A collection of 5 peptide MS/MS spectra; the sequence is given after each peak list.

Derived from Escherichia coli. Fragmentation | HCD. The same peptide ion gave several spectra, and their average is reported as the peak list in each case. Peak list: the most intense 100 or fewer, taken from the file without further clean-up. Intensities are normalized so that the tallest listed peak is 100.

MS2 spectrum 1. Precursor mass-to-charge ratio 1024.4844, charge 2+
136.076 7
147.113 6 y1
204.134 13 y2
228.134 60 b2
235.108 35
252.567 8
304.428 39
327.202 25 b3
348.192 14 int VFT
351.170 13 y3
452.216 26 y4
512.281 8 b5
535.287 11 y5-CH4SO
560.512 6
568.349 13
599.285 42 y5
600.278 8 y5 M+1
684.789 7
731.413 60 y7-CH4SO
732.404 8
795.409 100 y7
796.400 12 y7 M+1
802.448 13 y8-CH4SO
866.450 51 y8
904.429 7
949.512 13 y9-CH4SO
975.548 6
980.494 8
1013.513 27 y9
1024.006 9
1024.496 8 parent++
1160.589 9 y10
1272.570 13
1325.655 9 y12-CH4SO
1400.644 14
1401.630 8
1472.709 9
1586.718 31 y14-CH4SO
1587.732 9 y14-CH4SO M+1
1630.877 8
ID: LNVANM[+15.9949]DNFFAPVFTM[+15.9949]GK (99%)
Bonds covered: 12 of 17

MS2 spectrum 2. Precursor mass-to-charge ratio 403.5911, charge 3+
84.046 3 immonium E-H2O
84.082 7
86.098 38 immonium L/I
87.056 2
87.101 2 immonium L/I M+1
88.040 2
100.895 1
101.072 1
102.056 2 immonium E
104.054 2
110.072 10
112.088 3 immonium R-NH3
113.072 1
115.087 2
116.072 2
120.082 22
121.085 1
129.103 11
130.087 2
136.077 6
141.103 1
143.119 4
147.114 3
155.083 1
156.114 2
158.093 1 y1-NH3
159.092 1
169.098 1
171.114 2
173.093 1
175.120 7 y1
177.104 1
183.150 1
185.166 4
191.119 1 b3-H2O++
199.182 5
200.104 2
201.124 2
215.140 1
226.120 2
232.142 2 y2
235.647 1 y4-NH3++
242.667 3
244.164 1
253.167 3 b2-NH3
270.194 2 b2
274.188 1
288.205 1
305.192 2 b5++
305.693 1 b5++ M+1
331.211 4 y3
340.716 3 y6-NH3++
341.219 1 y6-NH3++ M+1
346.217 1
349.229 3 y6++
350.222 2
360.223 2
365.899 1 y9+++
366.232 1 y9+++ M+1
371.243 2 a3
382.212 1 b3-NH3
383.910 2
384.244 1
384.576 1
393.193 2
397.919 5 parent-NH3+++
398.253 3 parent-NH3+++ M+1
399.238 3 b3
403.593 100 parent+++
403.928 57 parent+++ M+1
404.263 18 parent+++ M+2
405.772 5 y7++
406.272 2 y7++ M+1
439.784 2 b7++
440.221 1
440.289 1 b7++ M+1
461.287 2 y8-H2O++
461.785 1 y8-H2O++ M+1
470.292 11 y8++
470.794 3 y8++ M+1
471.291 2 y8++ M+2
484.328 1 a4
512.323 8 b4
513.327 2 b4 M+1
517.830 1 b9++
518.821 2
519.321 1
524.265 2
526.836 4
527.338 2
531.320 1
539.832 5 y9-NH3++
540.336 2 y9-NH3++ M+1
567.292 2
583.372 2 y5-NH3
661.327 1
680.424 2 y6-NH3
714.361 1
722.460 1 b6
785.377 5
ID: LRELPLRVGR (99%)
Bonds covered: 9 of 9
Protein: tRNA uridine 5-carboxymethylaminomethyl modification enzyme MnmG (mnmG, P0A6U3)
Location: 187-196

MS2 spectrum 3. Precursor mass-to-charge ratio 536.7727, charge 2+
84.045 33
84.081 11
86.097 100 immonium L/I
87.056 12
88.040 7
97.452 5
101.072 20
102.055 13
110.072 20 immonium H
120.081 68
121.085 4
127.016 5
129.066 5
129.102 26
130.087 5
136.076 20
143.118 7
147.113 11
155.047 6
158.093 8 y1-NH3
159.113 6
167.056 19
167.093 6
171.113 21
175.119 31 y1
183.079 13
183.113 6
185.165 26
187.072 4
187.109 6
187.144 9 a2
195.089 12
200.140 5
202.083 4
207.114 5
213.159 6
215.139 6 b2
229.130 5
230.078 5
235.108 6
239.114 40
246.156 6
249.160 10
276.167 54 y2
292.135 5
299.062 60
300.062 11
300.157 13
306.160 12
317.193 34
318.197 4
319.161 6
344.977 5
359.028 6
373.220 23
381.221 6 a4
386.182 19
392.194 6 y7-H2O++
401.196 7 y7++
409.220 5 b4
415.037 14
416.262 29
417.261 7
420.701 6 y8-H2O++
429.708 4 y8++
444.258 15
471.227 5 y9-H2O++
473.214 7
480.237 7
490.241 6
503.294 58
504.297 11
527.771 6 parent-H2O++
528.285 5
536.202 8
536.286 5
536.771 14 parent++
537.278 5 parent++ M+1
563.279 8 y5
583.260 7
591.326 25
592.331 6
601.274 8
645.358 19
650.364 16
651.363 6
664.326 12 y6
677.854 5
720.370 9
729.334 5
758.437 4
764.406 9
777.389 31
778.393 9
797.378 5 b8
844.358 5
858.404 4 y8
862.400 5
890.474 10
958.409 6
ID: LTGHTATN[+0.9840]TR (99%)
Bonds covered: 6 of 9
Protein: Antigen 43 (flu, P39180)
Location: 352-361

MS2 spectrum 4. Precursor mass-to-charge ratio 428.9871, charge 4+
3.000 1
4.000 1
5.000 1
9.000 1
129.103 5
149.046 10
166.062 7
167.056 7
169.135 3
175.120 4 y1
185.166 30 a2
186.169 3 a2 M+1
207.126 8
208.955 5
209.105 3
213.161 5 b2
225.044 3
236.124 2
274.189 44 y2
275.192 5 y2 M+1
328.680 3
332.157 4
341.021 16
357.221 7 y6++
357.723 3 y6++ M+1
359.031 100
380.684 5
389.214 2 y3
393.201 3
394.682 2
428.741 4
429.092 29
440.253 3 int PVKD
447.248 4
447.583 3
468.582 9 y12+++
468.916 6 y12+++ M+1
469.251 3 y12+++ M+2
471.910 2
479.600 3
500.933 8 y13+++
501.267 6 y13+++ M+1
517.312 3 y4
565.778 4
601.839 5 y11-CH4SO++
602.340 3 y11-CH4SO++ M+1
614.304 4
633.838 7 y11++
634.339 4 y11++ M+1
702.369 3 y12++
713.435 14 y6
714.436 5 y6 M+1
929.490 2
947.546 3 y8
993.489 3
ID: LVPHATM[+15.9949]PHPVKDVR (99%)
Bonds covered: 9 of 14
Protein: Ribosomal RNA small subunit methyltransferase A (rsmA, P06992)
Location: 194-208

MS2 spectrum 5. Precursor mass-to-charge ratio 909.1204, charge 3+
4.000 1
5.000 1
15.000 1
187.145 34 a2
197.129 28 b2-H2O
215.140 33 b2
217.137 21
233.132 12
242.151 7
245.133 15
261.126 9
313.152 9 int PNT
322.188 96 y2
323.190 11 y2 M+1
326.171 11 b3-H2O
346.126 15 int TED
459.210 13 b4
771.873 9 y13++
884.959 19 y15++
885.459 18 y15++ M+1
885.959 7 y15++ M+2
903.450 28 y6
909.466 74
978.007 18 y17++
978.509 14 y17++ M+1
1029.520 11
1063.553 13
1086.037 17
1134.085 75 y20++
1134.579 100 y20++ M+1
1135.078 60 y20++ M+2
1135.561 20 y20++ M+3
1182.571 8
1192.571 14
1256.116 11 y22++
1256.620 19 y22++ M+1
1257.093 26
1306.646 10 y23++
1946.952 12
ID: LTEDPNTSVLLLEAGGPDYRFDFR (90%)
Bonds covered: 8 of 23
Protein: Oxygen-dependent choline dehydrogenase (betA, P17444)
Location: 21-44